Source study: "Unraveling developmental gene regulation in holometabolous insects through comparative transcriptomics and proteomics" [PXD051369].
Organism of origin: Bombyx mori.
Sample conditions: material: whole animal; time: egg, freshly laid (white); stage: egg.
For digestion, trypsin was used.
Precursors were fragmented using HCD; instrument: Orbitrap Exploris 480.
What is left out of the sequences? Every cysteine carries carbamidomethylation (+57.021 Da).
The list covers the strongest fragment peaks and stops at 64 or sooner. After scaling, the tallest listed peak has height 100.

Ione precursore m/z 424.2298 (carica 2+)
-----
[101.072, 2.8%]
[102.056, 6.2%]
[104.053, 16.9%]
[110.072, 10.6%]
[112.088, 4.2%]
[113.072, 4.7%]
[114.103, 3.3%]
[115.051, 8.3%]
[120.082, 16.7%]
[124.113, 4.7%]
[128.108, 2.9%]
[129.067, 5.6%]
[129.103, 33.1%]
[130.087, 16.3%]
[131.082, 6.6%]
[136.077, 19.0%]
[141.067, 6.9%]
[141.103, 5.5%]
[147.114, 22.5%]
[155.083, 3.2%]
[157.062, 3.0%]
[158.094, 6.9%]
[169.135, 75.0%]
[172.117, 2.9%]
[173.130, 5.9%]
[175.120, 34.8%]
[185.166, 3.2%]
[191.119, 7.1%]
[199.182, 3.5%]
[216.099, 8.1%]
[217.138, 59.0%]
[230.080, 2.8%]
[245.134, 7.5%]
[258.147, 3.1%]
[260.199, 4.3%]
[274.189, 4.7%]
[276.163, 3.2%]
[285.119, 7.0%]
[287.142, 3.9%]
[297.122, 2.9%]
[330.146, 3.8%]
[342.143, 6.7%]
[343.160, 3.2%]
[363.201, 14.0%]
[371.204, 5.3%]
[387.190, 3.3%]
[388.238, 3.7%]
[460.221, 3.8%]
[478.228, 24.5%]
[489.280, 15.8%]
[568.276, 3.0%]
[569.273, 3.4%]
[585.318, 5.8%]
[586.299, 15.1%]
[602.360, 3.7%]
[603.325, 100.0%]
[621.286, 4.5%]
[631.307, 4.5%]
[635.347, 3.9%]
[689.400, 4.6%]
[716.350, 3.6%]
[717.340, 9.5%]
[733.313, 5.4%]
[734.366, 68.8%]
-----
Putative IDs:
- IMNTNVR, probability 60%
- LMNTNVR, probability 35%
Peak assignments for the leading candidate: imm. M (104.053), imm. R-17 (112.088), y1-17 (158.094), y1 (175.120), int. NT (216.099), a2 (217.138), b2 (245.134), y2 (274.189), y3-17 (371.204), b4 (460.221), y4 (489.280), y5-18 (585.318), y5-17 (586.299), y5 (603.325), y6-18 (716.350), y6-17 (717.340), y6 (734.366)